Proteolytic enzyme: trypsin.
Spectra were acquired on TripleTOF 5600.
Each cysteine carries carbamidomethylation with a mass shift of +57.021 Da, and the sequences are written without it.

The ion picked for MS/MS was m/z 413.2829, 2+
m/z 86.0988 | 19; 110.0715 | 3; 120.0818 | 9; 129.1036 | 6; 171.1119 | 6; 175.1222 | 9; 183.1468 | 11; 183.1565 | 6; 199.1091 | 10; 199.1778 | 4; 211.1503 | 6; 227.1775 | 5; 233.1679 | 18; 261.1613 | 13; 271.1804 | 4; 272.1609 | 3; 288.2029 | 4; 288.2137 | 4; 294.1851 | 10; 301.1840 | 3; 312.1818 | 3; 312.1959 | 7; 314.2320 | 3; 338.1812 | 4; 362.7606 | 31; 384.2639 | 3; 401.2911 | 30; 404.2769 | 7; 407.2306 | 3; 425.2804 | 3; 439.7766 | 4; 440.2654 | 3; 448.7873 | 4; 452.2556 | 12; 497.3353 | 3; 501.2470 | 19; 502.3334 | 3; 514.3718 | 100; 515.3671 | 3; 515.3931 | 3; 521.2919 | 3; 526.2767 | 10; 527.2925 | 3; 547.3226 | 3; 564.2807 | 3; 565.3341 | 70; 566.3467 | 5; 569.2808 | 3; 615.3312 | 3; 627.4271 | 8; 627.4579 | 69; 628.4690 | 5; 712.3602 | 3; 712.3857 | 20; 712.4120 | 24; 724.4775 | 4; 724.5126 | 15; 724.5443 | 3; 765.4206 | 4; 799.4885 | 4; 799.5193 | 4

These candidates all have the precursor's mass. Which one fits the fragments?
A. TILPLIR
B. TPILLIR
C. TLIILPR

B, TPILLIR.

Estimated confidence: almost certain
Fragment assignments: 175.12 y1 +R, 288.20 y2 +I, 401.29 y3 +L, 514.37 y4 +L, 627.46 y5 +I, 314.23 y5^2, 724.51 y6 +P, 362.76 y6^2, 199.11 b2 +TP, 312.20 b3 +I, 425.28 b4 +L, 271.18 y2-17, 384.26 y3-17, 294.19 b3-18, 171.11 a2, 404.28 p-18^2, 227.18 internal IL, 86.10 Imm-L/I